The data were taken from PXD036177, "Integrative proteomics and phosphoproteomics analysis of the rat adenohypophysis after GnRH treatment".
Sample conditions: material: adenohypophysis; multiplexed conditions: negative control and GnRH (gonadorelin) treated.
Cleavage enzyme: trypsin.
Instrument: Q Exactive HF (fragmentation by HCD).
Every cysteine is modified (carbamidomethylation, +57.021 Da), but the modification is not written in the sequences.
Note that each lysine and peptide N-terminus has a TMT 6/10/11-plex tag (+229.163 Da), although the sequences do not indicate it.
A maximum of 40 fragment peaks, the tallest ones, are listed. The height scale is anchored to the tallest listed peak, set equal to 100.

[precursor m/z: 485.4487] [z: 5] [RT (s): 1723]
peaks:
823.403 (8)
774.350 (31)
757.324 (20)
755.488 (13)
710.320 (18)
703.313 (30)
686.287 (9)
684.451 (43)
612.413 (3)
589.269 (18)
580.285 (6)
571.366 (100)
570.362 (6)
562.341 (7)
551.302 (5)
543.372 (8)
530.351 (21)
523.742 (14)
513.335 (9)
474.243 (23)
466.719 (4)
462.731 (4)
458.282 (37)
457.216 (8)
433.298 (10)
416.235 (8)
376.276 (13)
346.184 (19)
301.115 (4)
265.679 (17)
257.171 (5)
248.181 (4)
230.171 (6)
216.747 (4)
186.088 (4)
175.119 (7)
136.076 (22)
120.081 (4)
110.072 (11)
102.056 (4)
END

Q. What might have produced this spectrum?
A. ADYESHNLYTCEVVHK, probability 99%

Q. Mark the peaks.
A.
102.056 E immonium
110.072 H immonium
136.076 Y immonium
230.171 whole tag
257.171 y2 2+
376.276 y1
416.235 b2
466.719 b6 2+
513.335 y2
523.742 b7 2+
551.302 y7 2+
580.285 b8 2+